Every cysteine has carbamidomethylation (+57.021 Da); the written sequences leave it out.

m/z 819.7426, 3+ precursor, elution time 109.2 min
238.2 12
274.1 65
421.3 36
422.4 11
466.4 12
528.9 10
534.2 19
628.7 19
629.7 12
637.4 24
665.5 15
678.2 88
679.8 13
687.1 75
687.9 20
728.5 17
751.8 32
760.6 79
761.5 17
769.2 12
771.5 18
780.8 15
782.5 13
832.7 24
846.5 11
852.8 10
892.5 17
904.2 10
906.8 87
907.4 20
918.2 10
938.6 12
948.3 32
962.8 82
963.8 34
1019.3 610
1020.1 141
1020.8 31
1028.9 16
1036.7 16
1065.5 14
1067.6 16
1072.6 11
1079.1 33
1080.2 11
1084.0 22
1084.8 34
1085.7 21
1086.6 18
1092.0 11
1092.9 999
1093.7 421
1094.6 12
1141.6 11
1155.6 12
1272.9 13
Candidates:
1. KGHIYQGSEADSVFSGFLIFPSA 90%
Modifications: none
Calculated mass: 2456.2012 Da
Backbone bonds with an ion: 7 of 22
Identified fragments: 274.1: y3 | 421.3: y4 | 422.4: y4 isotope | 637.4: b12++ | 678.2: b13-H2O++ | 687.1: b13++ | 760.6: b14++ | 832.7: b16++ | 962.8: b18++ | 1019.3: b19++ | 1092.9: b20++

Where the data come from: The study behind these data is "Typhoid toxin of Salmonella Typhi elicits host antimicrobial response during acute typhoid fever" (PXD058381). Source species: Homo sapiens. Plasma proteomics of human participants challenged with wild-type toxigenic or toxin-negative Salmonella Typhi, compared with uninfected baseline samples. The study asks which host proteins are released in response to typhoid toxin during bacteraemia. The sample: material: blood plasma, immunodepleted of 14 abundant proteins. Digested with trypsin. Recorded with CID fragmentation (instrument: LTQ Orbitrap Elite). Expect fragment mass errors of up to 0.5 m/z.